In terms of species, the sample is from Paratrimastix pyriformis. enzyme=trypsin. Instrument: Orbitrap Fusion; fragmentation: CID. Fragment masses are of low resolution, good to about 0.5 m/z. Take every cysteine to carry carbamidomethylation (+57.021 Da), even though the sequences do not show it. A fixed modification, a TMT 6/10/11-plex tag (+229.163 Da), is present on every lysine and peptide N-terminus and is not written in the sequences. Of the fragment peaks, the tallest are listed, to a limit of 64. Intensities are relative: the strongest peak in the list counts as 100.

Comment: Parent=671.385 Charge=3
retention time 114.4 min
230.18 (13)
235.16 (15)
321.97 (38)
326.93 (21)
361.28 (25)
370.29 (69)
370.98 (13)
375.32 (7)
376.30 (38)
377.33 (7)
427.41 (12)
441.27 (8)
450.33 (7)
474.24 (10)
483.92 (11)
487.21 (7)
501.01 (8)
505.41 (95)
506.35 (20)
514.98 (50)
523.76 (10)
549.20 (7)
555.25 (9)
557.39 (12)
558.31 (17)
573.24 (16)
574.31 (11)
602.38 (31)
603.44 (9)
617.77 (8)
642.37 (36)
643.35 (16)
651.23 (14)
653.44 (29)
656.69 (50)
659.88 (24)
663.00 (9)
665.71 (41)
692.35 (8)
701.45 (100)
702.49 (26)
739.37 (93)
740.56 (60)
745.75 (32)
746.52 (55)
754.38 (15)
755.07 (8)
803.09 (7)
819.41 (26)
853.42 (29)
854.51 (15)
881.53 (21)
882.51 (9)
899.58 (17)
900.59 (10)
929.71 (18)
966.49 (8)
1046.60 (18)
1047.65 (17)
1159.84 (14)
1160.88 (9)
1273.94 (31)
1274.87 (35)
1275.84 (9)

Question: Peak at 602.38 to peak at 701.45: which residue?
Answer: The peaks are 99.07 apart, matching valine (V) with residue mass 99.07.

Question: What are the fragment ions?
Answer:
321.97: y3++
361.28: b1
370.29: y4++
376.30: y1
377.33: y1 13C
427.41: y5++
441.27: b6-H2O++
450.33: b6++
474.24: b2
483.92: y6++
487.21: y2-H2O
505.41: y2
506.35: y2 13C
514.98: b7-H2O++
523.76: b7++
557.39: y7++
602.38: b3
603.44: b3 13C
642.37: y3
643.35: y3 13C
656.69: y9++
665.71: precursor-H2O+++
701.45: b4
702.49: b4 13C
739.37: y4
754.38: b11++
819.41: b12++
853.42: y5
854.51: y5 13C
881.53: b6-H2O
882.51: b6-H2O 13C
899.58: b6
900.59: b6 13C
966.49: y6
1046.60: b7
1159.84: b8
1160.88: b8 13C

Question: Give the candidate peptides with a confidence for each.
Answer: MLQVPTFLNPHEK (confidence 99%)

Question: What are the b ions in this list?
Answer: b1, b2, b3, b4, b6, b7, b8, b11 and b12.

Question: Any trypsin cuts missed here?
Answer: Zero missed sites.

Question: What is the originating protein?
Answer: Ribosome biogenesis protein BMS1 (PAPYR_7840, A0ABQ8UEF3), residues 1499 to 1511.

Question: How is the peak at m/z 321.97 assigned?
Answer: m/z 321.97 represents y3++, namely the last 3 residues (HEK), charge 2+.